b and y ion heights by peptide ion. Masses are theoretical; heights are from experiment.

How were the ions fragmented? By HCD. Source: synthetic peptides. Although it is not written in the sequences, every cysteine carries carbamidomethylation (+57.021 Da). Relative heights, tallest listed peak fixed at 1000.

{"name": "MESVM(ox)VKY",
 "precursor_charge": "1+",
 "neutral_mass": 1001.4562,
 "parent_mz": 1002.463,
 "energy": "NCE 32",
 "mz_values": [261.090, 310.176, 348.122, 409.245, 447.191, 556.280, 594.226, 655.348, 693.295, 742.380],
 "intensity_values": [630, 1000, 780, 290, 470, 580, 650, 90, 140, 180],
 "annotation": ["b(2)", "y(2)", "b(3)", "y(3)", "b(4)", "y(4)", "b(5)", "y(5)", "b(6)", "y(6)"]}

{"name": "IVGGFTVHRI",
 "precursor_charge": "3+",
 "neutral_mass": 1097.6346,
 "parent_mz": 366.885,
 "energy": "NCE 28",
 "mz_values": [213.135, 213.160, 262.669, 288.203, 313.193, 386.727, 406.227, 415.238, 425.262, 443.748, 484.277, 493.283, 524.330, 625.378, 772.446, 829.468, 886.489],
 "intensity_values": [70, 160, 80, 260, 250, 250, 80, 200, 1000, 890, 30, 200, 730, 950, 100, 120, 300],
 "annotation": ["y(3)++", "b(2)", "y(4)++", "y(2)", "y(5)++", "y(6)++", "b(8)++", "y(7)++", "y(3)", "y(8)++", "b(9)++", "y(9)++", "y(4)", "y(5)", "y(6)", "y(7)", "y(8)"]}

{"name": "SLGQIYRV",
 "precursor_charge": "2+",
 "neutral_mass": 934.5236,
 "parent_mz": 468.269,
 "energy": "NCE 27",
 "mz_values": [201.123, 258.145, 274.187, 386.203, 437.251, 550.335, 678.393, 735.415],
 "intensity_values": [220, 30, 40, 30, 150, 230, 90, 1000],
 "annotation": ["b(2)", "b(3)", "y(2)", "b(4)", "y(3)", "y(4)", "y(5)", "y(6)"]}

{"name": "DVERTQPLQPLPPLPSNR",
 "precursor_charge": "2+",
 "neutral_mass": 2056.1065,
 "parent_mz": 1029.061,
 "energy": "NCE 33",
 "mz_values": [175.119, 215.103, 344.145, 473.247, 500.246, 534.278, 582.804, 586.331, 601.294, 683.383, 729.353, 780.436, 857.492, 893.520, 922.013, 939.489, 971.547, 990.573, 1067.548, 1118.632, 1231.716, 1277.685, 1328.769, 1456.827, 1557.875, 1584.874, 1883.002],
 "intensity_values": [330, 40, 40, 280, 120, 60, 50, 40, 100, 90, 170, 640, 410, 40, 30, 100, 1000, 500, 230, 80, 70, 400, 330, 70, 230, 130, 40],
 "annotation": ["y(1)", "b(2)", "b(3)", "y(4)", "b(4)", "b(9)++", "b(10)++", "y(5)", "b(5)", "y(6)", "b(6)", "y(7)", "y(15)++", "y(8)", "y(16)++", "b(8)", "y(17)++", "y(9)", "b(9)", "y(10)", "y(11)", "b(11)", "y(12)", "y(13)", "y(14)", "b(14)", "b(17)"]}

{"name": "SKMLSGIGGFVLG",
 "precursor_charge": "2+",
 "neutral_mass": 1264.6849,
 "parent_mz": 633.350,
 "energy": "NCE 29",
 "mz_values": [189.123, 288.192, 347.175, 416.223, 460.259, 489.758, 539.292, 547.291, 549.303, 595.834, 604.312, 662.387, 717.396, 719.409, 774.418, 806.441, 831.439, 978.508, 1050.565, 1077.576],
 "intensity_values": [1000, 90, 30, 50, 100, 240, 220, 80, 30, 50, 50, 10, 240, 30, 50, 20, 250, 780, 30, 940],
 "annotation": ["y(2)", "y(3)", "b(3)", "b(9)++", "b(4)", "b(10)++", "b(11)++", "b(5)", "y(6)", "b(12)++", "b(6)", "y(7)", "b(7)", "y(8)", "b(8)", "y(9)", "b(9)", "b(10)", "y(11)", "b(11)"]}

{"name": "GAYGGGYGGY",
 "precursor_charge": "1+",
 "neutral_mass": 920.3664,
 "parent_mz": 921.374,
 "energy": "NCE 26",
 "mz_values": [182.081, 239.103, 292.129, 296.124, 349.151, 406.172, 459.187, 463.194, 516.209, 573.230, 626.257, 630.252, 683.278, 740.300, 793.315, 864.352],
 "intensity_values": [80, 140, 60, 370, 130, 190, 610, 800, 390, 480, 850, 1000, 450, 400, 1000, 40],
 "annotation": ["y(1)", "y(2)", "b(3)", "y(3)", "b(4)", "b(5)", "y(4)", "b(6)", "y(5)", "y(6)", "b(7)", "y(7)", "b(8)", "b(9)", "y(8)", "y(9)"]}

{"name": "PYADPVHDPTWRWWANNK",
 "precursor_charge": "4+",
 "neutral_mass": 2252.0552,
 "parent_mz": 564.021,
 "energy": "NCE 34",
 "mz_values": [131.081, 147.113, 261.123, 261.156, 332.160, 375.199, 390.687, 446.236, 447.187, 537.592, 544.240, 602.966, 631.315, 632.315, 641.308, 643.309, 664.976, 679.841, 719.341, 737.355, 805.884, 818.394, 855.418, 903.945, 961.458, 1358.675],
 "intensity_values": [50, 360, 310, 240, 140, 100, 120, 110, 760, 360, 180, 490, 110, 70, 230, 210, 110, 1000, 140, 290, 450, 90, 60, 190, 50, 140],
 "annotation": ["y(2)++", "y(1)", "b(2)", "y(2)", "b(3)", "y(3)", "b(7)++", "y(4)", "b(4)", "y(12)+++", "b(5)", "y(14)+++", "y(9)++", "y(5)", "y(15)+++", "b(6)", "b(16)+++", "y(10)++", "y(17)+++", "y(11)++", "y(12)++", "y(6)", "y(13)++", "y(14)++", "y(15)++", "y(10)"]}

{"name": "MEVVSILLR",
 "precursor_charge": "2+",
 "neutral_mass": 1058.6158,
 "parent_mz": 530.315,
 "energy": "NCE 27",
 "mz_values": [175.119, 261.090, 288.203, 360.159, 400.274, 401.287, 459.227, 514.371, 601.403, 700.472, 799.540, 928.583],
 "intensity_values": [40, 1000, 50, 430, 20, 90, 50, 100, 700, 740, 870, 210],
 "annotation": ["y(1)", "b(2)", "y(2)", "b(3)", "y(7)++", "y(3)", "b(4)", "y(4)", "y(5)", "y(6)", "y(7)", "y(8)"]}

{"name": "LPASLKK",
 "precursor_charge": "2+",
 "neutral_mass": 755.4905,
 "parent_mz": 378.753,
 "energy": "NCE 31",
 "mz_values": [147.113, 211.144, 275.208, 282.181, 322.211, 369.213, 388.292, 475.324, 546.361, 643.414],
 "intensity_values": [170, 70, 160, 100, 1000, 140, 60, 340, 580, 600],
 "annotation": ["y(1)", "b(2)", "y(2)", "b(3)", "y(6)++", "b(4)", "y(3)", "y(4)", "y(5)", "y(6)"]}

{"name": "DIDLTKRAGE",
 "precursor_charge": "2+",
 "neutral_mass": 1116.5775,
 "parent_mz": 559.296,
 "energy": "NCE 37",
 "mz_values": [148.060, 205.082, 229.118, 276.119, 280.661, 331.185, 344.145, 387.727, 421.740, 432.220, 445.241, 457.229, 485.769, 501.783, 558.277, 560.315, 661.363, 774.447, 889.474],
 "intensity_values": [100, 40, 500, 10, 10, 120, 490, 220, 20, 180, 410, 20, 10, 120, 10, 360, 870, 480, 1000],
 "annotation": ["y(1)", "y(2)", "b(2)", "y(3)", "y(5)++", "y(6)++", "b(3)", "y(7)++", "b(7)++", "y(4)", "y(8)++", "b(4)", "b(9)++", "y(9)++", "b(5)", "y(5)", "y(6)", "y(7)", "y(8)"]}

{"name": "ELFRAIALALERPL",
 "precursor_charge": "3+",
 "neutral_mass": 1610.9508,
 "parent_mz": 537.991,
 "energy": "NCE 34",
 "mz_values": [229.155, 243.134, 309.174, 314.195, 349.713, 365.716, 385.256, 401.235, 457.777, 514.298, 546.303, 611.885, 617.341, 627.382, 685.419, 692.409, 698.420, 730.425, 741.961, 801.462, 811.504, 882.541, 914.546, 985.583],
 "intensity_values": [200, 60, 30, 120, 20, 40, 250, 70, 10, 930, 40, 20, 120, 980, 220, 20, 1000, 130, 30, 640, 180, 120, 210, 140],
 "annotation": ["y(2)", "b(2)", "b(5)++", "y(5)++", "y(6)++", "b(6)++", "y(3)", "b(7)++", "b(8)++", "y(4)", "b(4)", "y(11)++", "b(5)", "y(5)", "y(12)++", "b(12)++", "y(6)", "b(6)", "y(13)++", "b(7)", "y(7)", "y(8)", "b(8)", "b(9)"]}

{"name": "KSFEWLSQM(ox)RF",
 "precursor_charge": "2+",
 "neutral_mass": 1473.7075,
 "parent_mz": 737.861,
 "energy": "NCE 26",
 "mz_values": [216.134, 492.245, 655.322, 678.325, 684.313, 791.409, 797.397, 983.477, 1112.519, 1259.588, 1346.620],
 "intensity_values": [167, 333, 333, 333, 1000, 500, 667, 667, 333, 333, 667],
 "annotation": ["b(2)", "b(4)", "b(10)++", "b(5)", "y(5)", "b(6)", "y(6)", "y(7)", "y(8)", "y(9)", "y(10)"]}

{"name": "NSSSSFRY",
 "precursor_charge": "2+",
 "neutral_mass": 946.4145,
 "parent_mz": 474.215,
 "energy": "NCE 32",
 "mz_values": [182.081, 202.082, 289.114, 338.182, 485.251, 572.283, 659.315, 746.347, 766.348, 833.379],
 "intensity_values": [330, 330, 30, 100, 220, 460, 960, 1000, 30, 320],
 "annotation": ["y(1)", "b(2)", "b(3)", "y(2)", "y(3)", "y(4)", "y(5)", "y(6)", "b(7)", "y(7)"]}